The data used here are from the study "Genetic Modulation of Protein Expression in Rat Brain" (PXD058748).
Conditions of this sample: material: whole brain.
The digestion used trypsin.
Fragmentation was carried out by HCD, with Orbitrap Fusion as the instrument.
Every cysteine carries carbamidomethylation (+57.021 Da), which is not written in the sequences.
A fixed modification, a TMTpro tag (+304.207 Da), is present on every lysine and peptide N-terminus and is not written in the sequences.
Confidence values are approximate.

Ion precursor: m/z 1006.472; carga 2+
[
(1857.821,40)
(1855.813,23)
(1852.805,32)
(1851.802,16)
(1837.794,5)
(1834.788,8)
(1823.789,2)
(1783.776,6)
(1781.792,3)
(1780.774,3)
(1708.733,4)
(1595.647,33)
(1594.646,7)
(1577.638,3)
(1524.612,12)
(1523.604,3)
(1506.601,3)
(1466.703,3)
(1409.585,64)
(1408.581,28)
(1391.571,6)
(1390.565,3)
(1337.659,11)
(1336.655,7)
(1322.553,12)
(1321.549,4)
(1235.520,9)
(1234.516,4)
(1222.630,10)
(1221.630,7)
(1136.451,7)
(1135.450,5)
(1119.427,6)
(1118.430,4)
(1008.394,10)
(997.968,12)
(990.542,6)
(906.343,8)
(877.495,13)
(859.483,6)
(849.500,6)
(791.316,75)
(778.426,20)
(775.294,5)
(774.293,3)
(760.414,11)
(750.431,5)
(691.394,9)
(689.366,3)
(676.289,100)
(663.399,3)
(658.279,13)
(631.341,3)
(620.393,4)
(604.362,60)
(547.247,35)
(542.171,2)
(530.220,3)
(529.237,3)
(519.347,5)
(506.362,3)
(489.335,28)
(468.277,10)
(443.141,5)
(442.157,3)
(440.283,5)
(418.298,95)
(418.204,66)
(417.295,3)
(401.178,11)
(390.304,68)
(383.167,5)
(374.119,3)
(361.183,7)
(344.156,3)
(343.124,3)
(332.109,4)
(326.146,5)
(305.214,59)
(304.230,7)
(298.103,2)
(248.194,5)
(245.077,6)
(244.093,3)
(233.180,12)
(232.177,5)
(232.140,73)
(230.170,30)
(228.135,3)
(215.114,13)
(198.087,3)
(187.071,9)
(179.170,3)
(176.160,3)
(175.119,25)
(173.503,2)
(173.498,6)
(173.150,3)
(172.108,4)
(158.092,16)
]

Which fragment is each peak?
158.09 y(1)-NH3; 175.12 y(1); 187.07 internal AD; 215.11 y(2)-NH3; 228.14 internal VQ; 232.14 y(2); 244.09 internal GEG; 245.08 internal DE; 305.21 whole tag; 332.11 internal TDD; 344.16 y(3)-NH3; 361.18 y(3); 374.12 internal DEE; 390.30 a(1); 401.18 y(4)-NH3; 418.20 y(4); 418.30 b(1); 489.34 b(2); 529.24 y(5)-H2O; 530.22 y(5)-NH3; 547.25 y(5); 604.36 b(3); 658.28 y(6)-H2O; 663.40 a(4); 676.29 y(6); 691.39 b(4); 750.43 a(5); 760.41 b(5)-H2O; 774.29 y(7)-NH3; 778.43 b(5); 791.32 y(7); 849.50 a(6); 859.48 b(6)-H2O; 877.50 b(6); 906.34 y(8); 1118.43 y(10)-NH3; 1119.43 y(10)-NH3 iso1; 1135.45 y(10); 1221.63 b(9); 1234.52 y(11); 1321.55 y(12); 1336.66 b(10); 1337.66 b(10) iso1; 1390.57 y(13)-H2O; 1408.58 y(13); 1523.60 y(14); 1594.65 y(15)

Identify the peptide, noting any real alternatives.
IADSSVQTDDEEGEGR
Reliability: 99%